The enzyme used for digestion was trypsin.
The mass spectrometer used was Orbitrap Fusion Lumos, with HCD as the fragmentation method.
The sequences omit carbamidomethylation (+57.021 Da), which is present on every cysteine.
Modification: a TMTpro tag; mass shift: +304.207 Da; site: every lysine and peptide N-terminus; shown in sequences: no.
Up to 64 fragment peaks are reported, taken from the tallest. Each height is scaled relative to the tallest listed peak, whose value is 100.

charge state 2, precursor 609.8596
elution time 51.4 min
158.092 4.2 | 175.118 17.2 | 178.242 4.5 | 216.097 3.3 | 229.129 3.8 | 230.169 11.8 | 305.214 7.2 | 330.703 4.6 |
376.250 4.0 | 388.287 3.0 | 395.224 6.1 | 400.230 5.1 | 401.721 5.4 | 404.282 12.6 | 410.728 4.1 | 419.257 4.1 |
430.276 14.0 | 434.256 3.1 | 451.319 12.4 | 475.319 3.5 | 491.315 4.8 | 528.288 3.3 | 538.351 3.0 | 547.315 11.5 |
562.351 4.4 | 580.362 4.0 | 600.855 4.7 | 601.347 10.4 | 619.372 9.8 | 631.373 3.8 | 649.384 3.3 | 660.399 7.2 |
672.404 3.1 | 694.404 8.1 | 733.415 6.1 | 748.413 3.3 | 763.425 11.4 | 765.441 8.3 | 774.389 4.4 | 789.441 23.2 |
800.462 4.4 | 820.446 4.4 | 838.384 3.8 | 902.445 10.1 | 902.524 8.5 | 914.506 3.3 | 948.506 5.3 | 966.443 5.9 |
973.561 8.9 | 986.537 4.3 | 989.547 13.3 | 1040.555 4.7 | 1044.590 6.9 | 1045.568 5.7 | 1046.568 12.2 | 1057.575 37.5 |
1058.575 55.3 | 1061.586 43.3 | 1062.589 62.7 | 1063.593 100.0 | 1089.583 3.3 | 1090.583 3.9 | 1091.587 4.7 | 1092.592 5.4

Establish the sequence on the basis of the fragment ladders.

Precursor record: m/z 609.8596 | charge 2+ | neutral mass 1217.705 Da.

Starting from water plus a proton (19.018), the y series reads from the C-terminus:
y1 175.118: +156.100 = R
y 430.276: +255.158 = a mass that would fit R + V
y 672.404: +242.128 = a mass that would fit E + L/I
y 800.462: +128.058 = Q
From the last y ion up to MH+: 418.25 = N with the terminal +304.21

b ladder from the N-terminus, baseline proton = 1.007:
b1 419.257: +418.250 = N with the terminal +304.21
b2 547.315: +128.058 = Q
b3 660.399: +113.084 = L/I
b4 789.441: +129.042 = E
b5 902.524: +113.083 = L/I
b6 973.561: +71.037 = A
b7 1044.590: +71.029 = A
Last b ion to whole peptide (MH+, less water): 156.11 = R

The peptide NQLELAAR is the match, with a theoretical mass of 1217.705 Da. These steps cannot tell L from I.

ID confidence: very high
Peak annotations: y1-NH3 (158.092), y1 (175.118), y2-NH3 (229.129), cleaved tag (305.214), b1 (419.257), y4 (430.276), b2 (547.315), parent-H2O++ (600.855), parent-NH3++ (601.347), b3 (660.399), y6 (672.404), b4 (789.441), y7 (800.462), b5 (902.524), b6 (973.561), b7 (1044.590)